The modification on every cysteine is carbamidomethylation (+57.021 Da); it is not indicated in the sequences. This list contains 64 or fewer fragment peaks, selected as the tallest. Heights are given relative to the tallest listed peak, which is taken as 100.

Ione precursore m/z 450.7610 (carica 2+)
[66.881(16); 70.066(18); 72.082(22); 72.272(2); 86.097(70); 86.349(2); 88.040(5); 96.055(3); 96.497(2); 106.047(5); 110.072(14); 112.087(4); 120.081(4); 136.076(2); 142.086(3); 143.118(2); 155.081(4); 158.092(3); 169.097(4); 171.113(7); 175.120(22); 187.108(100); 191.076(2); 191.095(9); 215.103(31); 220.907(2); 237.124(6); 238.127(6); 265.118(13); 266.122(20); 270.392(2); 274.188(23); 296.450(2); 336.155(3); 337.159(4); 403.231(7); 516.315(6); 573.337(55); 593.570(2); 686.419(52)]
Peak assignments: 175.120 -> y1 | 274.188 -> y2 | 403.231 -> y3 | 516.315 -> y4 | 573.337 -> y5 | 686.419 -> y6 | 215.103 -> b2 | 158.092 -> y1-NH3 | 88.040 -> a1 | 187.108 -> a2 | 143.118 -> internal LG-CO | 171.113 -> internal LG | 72.082 -> imm(V) | 86.097 -> imm(L/I) | 112.087 -> imm(R-NH3)
Sequence: DVLGLEVR (secure)
Molecular formula: C39H69N11O13
Calculated monoisotopic mass: 899.5076 Da
Precursor mass error: -0.2 ppm
Cleavages seen: 6 of 7
From protein: Glyoxalase-like domain protein (SRIMR7_16720, A0ABY3Z0H6)
Location: 24-31
Protein's organism: Streptomyces rimosus
Residues whose order the peaks leave open: D1-V2

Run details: Source organism: Streptomyces rimosus subsp. rimosus. Recorded for this sample: material: cells. Enzyme: trypsin. Spectra were acquired on Q Exactive HF. Note that fragments of known charge are reported as if singly charged.